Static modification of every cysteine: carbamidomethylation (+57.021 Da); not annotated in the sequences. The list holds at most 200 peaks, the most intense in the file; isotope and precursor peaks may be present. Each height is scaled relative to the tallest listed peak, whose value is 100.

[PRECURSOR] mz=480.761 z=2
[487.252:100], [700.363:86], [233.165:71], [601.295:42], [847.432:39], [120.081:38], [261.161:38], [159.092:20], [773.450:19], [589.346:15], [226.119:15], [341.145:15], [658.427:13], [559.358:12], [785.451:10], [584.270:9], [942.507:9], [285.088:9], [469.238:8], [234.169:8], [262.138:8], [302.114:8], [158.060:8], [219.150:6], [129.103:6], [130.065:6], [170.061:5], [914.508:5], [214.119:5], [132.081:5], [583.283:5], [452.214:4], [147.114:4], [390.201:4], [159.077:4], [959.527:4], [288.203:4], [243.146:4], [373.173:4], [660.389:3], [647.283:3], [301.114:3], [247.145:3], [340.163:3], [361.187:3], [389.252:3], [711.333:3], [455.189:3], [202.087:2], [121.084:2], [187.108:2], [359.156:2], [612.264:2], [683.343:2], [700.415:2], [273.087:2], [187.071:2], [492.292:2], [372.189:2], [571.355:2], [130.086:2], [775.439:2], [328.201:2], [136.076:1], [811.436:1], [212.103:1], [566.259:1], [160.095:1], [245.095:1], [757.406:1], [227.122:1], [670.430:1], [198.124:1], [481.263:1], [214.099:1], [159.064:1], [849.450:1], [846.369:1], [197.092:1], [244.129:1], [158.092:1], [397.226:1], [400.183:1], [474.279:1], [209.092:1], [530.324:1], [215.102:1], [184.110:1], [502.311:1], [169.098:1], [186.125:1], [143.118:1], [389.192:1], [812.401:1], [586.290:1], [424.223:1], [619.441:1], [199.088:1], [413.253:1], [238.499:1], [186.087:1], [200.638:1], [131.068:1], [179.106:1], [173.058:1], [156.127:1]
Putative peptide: LFVNPQDK (near certain, 99%)
PTMs: none
Elemental formula: C44H69N11O13
Calculated monoisotopic mass: 959.5076 Da
Cleavages seen: 7 of 7
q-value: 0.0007
Precursor neutral mass: 959.507 Da
Order not shown by the fragments: none
Fragment assignments:
mz,ion
487.25,y(4)
700.36,y(6)
233.17,a(2)
601.30,y(5)
847.43,y(7)
120.08,imm(F)
261.16,b(2)
226.12,internal PQ
341.15,internal PQD
584.27,y(5)-NH3
469.24,y(4)-H2O
234.17,a(2) M+1
262.14,y(2)
219.15,internal FV-CO
129.10,y(1)-H2O
214.12,internal VN
583.28,y(5)-H2O
147.11,y(1)
390.20,y(3)
373.17,y(3)-NH3
247.15,internal FV
340.16,internal NPQ
361.19,internal FVN
455.19,internal NPQD
121.08,imm(F) M+1
683.34,y(6)-NH3
372.19,y(3)-H2O
130.09,y(1)-NH3
212.10,internal NP
227.12,internal PQ M+1
198.12,internal PQ-CO
244.13,y(4) 2+
184.11,internal NP-CO
186.13,internal VN-CO
424.22,y(7) 2+

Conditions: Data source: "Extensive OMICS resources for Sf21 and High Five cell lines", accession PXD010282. Species listed for the study: Spodoptera frugiperda and Trichoplusia ni. Conditions of this sample: strain: High Five; material: cells; extract: tryptic peptides, high pH reversed-phase prefractionated; method: MaxQuant Andromeda peak list, HCD FTMS. Proteins were proteolysed with trypsin. The software merged each recognised isotope cluster into one peak at charge 1.